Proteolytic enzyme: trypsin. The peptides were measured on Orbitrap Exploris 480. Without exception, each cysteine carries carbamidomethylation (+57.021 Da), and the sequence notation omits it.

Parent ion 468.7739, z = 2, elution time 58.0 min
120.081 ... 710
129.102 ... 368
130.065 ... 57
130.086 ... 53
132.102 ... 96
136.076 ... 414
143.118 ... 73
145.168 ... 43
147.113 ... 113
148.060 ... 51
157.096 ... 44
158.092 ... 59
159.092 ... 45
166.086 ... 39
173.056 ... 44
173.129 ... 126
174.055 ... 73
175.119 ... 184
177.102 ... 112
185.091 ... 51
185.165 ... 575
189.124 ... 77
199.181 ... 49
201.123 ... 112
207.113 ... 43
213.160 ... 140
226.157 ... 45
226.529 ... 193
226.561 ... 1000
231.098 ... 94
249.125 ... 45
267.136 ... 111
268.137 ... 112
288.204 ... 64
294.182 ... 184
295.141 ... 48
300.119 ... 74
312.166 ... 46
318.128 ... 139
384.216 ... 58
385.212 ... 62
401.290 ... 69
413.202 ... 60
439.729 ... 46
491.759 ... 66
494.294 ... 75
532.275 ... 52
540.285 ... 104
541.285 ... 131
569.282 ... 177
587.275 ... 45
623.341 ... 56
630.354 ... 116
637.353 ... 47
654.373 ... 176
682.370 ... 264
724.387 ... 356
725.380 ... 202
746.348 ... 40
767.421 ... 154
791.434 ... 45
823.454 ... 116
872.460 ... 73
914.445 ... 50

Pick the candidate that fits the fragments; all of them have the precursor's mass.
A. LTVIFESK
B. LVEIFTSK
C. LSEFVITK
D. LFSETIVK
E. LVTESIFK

E fits best. b and y ions with a match: 3 for A, 4 for B, 3 for C, 2 for D and 7 for E.

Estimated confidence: secure
Peak labels: 147.113: y_1 | 294.182: y_2 | 494.294: y_4 | 623.341: y_5 | 724.387: y_6 | 823.454: y_7 | 213.160: b_2 | 129.102: y_1-18 | 130.086: y_1-17 | 185.165: a_2 | 300.119: internal TES-18 | 318.128: internal TES | 120.081: immonium F